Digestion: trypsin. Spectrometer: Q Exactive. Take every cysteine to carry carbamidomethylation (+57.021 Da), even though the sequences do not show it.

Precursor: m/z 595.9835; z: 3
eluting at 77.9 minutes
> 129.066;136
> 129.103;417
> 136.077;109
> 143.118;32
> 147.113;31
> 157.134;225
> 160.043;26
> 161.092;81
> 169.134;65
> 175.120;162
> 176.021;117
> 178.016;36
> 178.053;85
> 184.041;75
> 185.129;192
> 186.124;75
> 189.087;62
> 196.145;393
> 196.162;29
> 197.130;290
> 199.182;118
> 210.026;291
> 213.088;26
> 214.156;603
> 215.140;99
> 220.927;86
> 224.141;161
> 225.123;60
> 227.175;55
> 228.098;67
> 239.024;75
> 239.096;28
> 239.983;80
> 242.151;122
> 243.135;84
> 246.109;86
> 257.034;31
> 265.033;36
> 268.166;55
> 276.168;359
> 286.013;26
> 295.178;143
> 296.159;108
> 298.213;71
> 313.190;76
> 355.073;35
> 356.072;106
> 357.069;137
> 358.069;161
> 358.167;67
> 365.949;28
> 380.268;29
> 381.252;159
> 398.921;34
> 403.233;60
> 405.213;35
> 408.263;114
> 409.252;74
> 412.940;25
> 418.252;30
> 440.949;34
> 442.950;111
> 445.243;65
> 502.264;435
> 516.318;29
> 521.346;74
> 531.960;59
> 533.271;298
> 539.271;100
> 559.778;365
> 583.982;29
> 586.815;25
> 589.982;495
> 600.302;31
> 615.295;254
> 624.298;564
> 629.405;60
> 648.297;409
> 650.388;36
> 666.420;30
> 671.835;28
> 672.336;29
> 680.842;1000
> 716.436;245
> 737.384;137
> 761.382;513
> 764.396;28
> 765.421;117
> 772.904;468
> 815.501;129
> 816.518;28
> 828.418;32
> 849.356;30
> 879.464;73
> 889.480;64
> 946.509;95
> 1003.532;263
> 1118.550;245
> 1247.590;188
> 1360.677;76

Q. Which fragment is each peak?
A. 175.120 y1; 276.168 y2; 405.213 y3; 533.271 y4; 648.297 y5; 761.382 y6; 889.480 y7; 445.243 y7^2; 946.509 y8; 502.264 y9^2; 1118.550 y10; 559.778 y10^2; 1247.590 y11; 624.298 y11^2; 1360.677 y12; 680.842 y12^2; 737.384 y13^2; 772.904 y14^2; 242.151 b2; 313.190 b3; 615.295 y11-H2O^2; 671.835 y12-H2O^2; 764.396 y14-NH3^2; 224.141 b2-H2O; 225.123 b2-NH3; 295.178 b3-H2O; 296.159 b3-NH3; 408.263 b4-H2O; 521.346 b5-H2O; 650.388 b6-H2O; 765.421 b7-H2O; 879.464 b9-H2O; 214.156 a2; 589.982 p-H2O^3; 157.134 internal IA-CO; 185.129 internal IA; 186.124 internal GK; 199.182 internal IL-CO; 215.140 internal LE-CO; 227.175 internal IL; 243.135 internal LE; 298.213 internal IAI; 672.336 y12-H2O^2 iso1

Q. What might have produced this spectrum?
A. QIAILEDGGKIDQETR
Match confidence: secure, 99%

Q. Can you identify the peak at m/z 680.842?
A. The identity of the m/z 680.842 peak is y12^2: the last 12 residues (LEDGGKIDQETR), charge 2+.

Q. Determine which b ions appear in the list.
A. b2 and b3.

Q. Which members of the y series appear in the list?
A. y1, y2, y3, y4, y5, y6, y7, y8, y9, y10, y11, y12, y13 and y14.